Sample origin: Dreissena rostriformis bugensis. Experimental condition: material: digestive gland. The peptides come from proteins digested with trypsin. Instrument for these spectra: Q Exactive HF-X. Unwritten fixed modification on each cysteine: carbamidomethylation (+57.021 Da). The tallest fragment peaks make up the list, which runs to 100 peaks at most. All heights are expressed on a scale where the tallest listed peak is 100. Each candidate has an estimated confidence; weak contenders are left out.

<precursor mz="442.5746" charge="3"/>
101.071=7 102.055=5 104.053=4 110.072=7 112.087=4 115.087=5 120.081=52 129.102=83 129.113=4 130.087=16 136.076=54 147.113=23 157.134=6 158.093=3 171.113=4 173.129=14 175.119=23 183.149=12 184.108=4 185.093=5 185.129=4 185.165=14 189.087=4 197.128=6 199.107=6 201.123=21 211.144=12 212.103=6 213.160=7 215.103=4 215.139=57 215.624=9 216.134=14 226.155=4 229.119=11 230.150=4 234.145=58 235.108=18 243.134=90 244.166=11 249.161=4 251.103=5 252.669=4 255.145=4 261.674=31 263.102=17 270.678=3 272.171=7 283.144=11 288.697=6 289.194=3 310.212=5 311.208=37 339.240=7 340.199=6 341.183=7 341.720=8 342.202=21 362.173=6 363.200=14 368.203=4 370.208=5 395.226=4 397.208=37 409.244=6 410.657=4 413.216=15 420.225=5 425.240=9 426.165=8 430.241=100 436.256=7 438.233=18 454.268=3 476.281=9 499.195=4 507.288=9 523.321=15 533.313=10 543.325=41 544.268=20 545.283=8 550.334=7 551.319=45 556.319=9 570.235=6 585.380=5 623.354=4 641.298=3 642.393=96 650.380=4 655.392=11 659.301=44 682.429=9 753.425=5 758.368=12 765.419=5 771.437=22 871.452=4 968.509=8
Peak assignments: y1 (147.113), y2 (234.145), y3 (397.208), y3^2+ (199.107), y4 (544.268), y5 (659.301), y6 (758.368), y7 (871.452), y8 (968.509), y1-H2O (129.102), y1-NH3 (130.087), y2-H2O (216.134), y5-H2O (641.298), b2-H2O (212.103), b3-H2O (340.199), b3-NH3 (341.183), b4-NH3 (438.233), b5-H2O (550.334), b5-NH3 (551.319), b6-NH3 (650.380), b7-NH3 (765.419), a1 (101.071), int PLV (310.212), int KPL (339.240), int VDF (362.173), int PLVD (425.240), int DFY (426.165), imm(F) (120.081), imm(Y) (136.076)
Top candidate: QTKPLVDFYSK
Chance of being right: 99%
Next best: none in contention
Modifications: none | Chemical formula: C62H96N14O18 | Error: -0.6 ppm | Intensity explained: 37% | Cleavages seen: 8 of 10 | Precursor neutral mass: 1324.702 Da | Residues whose order the peaks leave open: Q1-K3